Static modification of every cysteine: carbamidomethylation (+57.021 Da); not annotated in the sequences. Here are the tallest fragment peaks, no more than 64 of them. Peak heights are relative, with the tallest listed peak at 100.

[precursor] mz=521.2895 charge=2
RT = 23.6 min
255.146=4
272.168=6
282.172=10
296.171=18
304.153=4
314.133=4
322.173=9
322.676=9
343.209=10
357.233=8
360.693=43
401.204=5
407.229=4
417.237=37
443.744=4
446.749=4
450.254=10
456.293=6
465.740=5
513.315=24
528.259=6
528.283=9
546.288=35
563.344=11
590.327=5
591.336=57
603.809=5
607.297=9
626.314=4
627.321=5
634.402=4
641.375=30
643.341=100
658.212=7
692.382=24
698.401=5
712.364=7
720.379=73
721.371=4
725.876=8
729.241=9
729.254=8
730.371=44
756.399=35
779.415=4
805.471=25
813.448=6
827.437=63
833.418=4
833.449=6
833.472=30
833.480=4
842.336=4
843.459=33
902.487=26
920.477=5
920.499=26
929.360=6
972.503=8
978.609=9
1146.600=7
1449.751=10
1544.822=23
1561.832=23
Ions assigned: 255.146 = y2-NH3, 272.168 = y2, 343.209 = y3, 401.204 = b4, 456.293 = y4, 513.315 = y5, 641.375 = y6, 756.399 = y7, 827.437 = y8
Best match: TLADQGIAPR, high
Modifications: none | Elemental formula: C44H76N14O15 | Precursor mass error: +2.9 ppm | Protein: Periplasmic multidrug efflux lipoprotein (CCNA_01261, A0A0H3C6X3) | Residues: 128-137 | Protein's organism: Caulobacter vibrioides | Precursor neutral mass: 1040.564 Da | Order taken from the database: T1-L2, P9-R10
Looks chimeric with: LSRPHELSPELER, charge 3, m/z 521.61; its peaks: 546.288 = y4, 591.336 = b5, 643.341 = y5, 720.379 = b6, 730.371 = y6, 843.459 = y7, 920.499 = b8, 972.503 = y8, 1449.751 = y12

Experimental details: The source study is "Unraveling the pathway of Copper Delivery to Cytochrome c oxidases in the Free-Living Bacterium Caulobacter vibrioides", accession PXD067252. Derived from Caulobacter vibrioides NA1000. Conditions of this sample: strain: NA1000; material: whole cells. Digest: trypsin. MS instrument: timsTOF Pro.